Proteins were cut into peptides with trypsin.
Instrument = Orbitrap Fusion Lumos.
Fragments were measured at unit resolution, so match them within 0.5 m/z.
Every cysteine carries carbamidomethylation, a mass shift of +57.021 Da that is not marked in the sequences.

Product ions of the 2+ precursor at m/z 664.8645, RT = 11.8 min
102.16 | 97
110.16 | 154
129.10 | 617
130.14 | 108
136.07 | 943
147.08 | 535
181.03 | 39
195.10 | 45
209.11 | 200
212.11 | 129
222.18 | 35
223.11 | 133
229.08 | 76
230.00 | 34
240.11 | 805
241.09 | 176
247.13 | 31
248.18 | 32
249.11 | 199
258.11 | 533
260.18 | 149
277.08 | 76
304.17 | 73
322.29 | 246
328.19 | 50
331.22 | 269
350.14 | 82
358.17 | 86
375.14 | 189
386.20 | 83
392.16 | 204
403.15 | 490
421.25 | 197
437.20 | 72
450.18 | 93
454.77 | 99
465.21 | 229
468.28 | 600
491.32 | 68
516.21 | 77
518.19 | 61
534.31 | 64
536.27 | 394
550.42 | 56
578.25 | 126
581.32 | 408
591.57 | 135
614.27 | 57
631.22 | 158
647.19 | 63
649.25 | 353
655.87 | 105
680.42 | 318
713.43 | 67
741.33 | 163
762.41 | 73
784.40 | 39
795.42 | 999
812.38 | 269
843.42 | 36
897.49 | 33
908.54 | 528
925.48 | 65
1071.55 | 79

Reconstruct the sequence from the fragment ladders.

The precursor m/z of 664.8645 at charge 2+ translates to a neutral mass of 1327.714 Da.

Reading from the C-terminal end, the y series starts at water plus a proton (19.018):
y1 147.08: +128.06 = K/Q
y2 260.18: +113.10 = L/I
y3 331.22: +71.04 = A
y4 468.28: +137.06 = H
y5 581.32: +113.04 = L/I
y6 680.42: +99.10 = V
y7 795.42: +115.00 = D
y8 908.54: +113.12 = L/I
y9 1071.55: +163.01 = Y
MH+ minus the last y ion: 257.17 = possibly A + W, or C(+57.02) + P, or E + K/Q, or R + T

From a start of one proton (1.007), the b ions read from the N-terminal end:
b2 258.11: +257.10 = possibly A + W, or C(+57.02) + P, or E + K/Q, or R + T
b3 421.25: +163.14 = Y
b4 534.31: +113.06 = L/I
b5 649.25: +114.94 = D

From these steps alone: (257.10 Da)YLDVLHAL(K/Q). L is written for L/I.

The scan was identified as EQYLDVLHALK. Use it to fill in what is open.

EQ weighs 257.101, for the gap of 257.10.
Calculated mass 1327.714 Da; observed 1327.714 Da.

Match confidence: 99%
Interpreted peaks: 147.08 -> y1+; 260.18 -> y2+; 331.22 -> y3+; 468.28 -> y4+; 581.32 -> y5+; 680.42 -> y6+; 795.42 -> y7+; 908.54 -> y8+; 454.77 -> y8++; 1071.55 -> y9+; 536.27 -> y9++; 258.11 -> b2+; 421.25 -> b3+; 534.31 -> b4+; 649.25 -> b5+; 129.10 -> y1-H2O+; 450.18 -> y4-H2O+; 240.11 -> b2-H2O+; 403.15 -> b3-H2O+; 516.21 -> b4-H2O+; 631.22 -> b5-H2O+; 843.42 -> b7-H2O+; 102.16 -> a1+; 655.87 -> precursor-H2O++; 110.16 -> Imm-H; 136.07 -> Imm-Y